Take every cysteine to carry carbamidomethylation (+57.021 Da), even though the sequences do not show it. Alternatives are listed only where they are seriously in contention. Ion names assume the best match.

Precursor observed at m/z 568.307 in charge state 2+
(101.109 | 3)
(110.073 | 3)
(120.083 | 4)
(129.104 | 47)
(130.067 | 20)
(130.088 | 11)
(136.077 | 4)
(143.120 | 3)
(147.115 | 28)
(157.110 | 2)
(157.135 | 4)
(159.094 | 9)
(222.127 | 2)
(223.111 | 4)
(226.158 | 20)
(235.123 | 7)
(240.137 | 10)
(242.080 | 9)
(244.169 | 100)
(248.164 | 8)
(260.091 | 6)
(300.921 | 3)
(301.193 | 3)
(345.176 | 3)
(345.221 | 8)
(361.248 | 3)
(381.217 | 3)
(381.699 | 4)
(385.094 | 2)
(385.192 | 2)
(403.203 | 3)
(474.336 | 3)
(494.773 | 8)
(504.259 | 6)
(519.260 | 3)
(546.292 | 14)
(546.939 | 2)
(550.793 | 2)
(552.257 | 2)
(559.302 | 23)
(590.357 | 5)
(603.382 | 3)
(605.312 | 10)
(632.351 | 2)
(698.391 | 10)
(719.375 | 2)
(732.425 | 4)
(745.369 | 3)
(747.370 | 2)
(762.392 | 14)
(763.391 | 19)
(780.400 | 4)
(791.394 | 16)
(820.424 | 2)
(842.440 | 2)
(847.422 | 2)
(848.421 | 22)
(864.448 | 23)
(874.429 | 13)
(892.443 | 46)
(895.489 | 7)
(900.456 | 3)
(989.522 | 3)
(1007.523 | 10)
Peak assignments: {"101.109": "imm K", "120.083": "imm F", "129.104": "y1-H2O", "130.088": "y1-NH3", "147.115": "y1", "159.094": "imm W", "226.158": "y2-H2O", "244.169": "y2", "345.221": "y3", "385.192": "int. WTP", "504.259": "b4", "559.302": "p-H2O++", "605.312": "b5", "632.351": "y5", "791.394": "b6", "864.448": "a7", "874.429": "b7-H2O", "892.443": "b7"}
Leading candidate: RAFETWTPK (confidence 99%)
Mods: none; Chemical formula: C53H78N14O14; Monoisotopic mass: 1134.5822 Da; Bonds covered: 5 of 8; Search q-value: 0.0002; Taxon: Carnobacterium maltaromaticum; Residues whose order the peaks leave open: R1-E4

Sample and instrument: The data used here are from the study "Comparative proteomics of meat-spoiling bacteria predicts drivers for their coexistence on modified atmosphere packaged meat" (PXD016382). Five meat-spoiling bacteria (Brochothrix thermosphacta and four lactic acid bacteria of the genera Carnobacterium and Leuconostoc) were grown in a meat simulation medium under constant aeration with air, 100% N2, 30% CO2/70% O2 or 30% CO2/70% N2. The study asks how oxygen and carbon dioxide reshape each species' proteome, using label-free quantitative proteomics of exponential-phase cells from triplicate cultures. Sample conditions: material: bacterial cells; medium: meat simulation medium; time: exponential growth phase. Protein cleavage by trypsin. Note that the data were acquired on Q Exactive HF-X with HCD fragmentation.